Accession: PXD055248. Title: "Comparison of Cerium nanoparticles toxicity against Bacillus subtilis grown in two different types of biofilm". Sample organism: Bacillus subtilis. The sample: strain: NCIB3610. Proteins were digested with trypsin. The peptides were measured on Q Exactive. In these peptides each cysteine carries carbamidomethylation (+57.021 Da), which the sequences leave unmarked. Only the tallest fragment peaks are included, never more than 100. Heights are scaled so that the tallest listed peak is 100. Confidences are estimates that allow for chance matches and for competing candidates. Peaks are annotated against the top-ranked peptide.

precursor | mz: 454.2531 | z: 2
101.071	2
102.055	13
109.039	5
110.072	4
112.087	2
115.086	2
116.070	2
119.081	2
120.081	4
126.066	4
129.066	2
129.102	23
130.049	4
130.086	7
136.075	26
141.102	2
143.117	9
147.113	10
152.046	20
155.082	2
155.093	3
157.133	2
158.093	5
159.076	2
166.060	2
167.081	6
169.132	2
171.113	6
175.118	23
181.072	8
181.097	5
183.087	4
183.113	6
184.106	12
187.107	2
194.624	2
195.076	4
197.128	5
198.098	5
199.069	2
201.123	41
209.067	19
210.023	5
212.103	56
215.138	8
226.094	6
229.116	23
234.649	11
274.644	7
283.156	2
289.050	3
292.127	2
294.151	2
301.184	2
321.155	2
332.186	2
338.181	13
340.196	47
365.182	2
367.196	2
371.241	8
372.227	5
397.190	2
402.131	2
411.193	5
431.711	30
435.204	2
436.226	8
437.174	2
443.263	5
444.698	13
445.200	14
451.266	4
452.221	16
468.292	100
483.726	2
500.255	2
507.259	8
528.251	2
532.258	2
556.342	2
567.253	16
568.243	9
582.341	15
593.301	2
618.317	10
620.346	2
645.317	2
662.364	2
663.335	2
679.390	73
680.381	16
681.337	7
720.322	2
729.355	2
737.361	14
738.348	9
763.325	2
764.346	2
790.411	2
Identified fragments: y_1 (175.118), y_3 (371.241), y_4 (468.292), y_4++ (234.649), y_5 (582.341), y_6 (679.390), y_6++ (340.196), b_2 (229.116), y_1-NH3 (158.093), y_4-NH3 (451.266), y_5-NH3++ (283.156), y_6-NH3 (662.364), y_7-H2O (790.411), a_2 (201.123), imm. E (102.055), imm. R-NH3 (112.087)
Matches:
1. VEPNPPVR (98%)
Modified residues: none
Calculated monoisotopic mass: 906.4923 Da
Matched intensity: 40%
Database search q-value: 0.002
Protein match: Choline dehydrogenase (gbsB, P71017)
Location: 78-85
Neutral mass: 906.492 Da
Residues the ladder does not order: V1-E2, P6-V7